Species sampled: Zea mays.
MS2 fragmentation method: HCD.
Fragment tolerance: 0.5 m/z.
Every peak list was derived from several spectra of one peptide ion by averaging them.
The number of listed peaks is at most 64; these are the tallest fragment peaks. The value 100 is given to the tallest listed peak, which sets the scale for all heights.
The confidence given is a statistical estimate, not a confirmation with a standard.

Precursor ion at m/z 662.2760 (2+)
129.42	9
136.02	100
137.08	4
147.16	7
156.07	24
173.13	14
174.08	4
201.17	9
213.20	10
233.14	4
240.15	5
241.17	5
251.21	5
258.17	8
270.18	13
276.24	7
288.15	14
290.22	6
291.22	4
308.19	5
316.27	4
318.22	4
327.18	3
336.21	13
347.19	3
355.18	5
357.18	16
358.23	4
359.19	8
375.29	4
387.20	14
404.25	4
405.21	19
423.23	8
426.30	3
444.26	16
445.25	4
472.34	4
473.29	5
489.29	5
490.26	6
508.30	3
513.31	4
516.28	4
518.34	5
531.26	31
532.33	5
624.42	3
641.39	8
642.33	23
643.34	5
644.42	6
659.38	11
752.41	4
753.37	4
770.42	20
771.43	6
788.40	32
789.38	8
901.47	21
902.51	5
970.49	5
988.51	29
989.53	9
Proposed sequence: DGYSLEQSSSGGH
How sure: 99%
Close rivals: none in contention
PTMs: none
Formula: C53H78N16O24
Monoisotopic mass: 1322.5375 Da
Bond coverage: 11 of 12
Residues whose order the peaks leave open: D1-G2
Marked peaks:
- imm(Y), 136.02
- y1, 156.07
- b2, 173.13
- y2, 213.20
- y3, 270.18
- a3, 308.19
- b3-H2O, 318.22
- b3, 336.21
- y4, 357.18
- y4 isotope, 358.23
- b4-H2O, 405.21
- b4, 423.23
- y5-H2O, 426.30
- y5, 444.26
- y5 isotope, 445.25
- a5, 508.30
- y6-H2O, 513.31
- b5-H2O, 518.34
- y6, 531.26
- y6 isotope, 532.33
- y7-H2O, 641.39
- y7-NH3, 642.33
- y7-NH3 isotope, 643.34
- y7, 659.38
- y8-H2O, 770.42
- y8, 788.40
- y8 isotope, 789.38
- y9, 901.47
- y9 isotope, 902.51
- y10-H2O, 970.49
- y10, 988.51
- y10 isotope, 989.53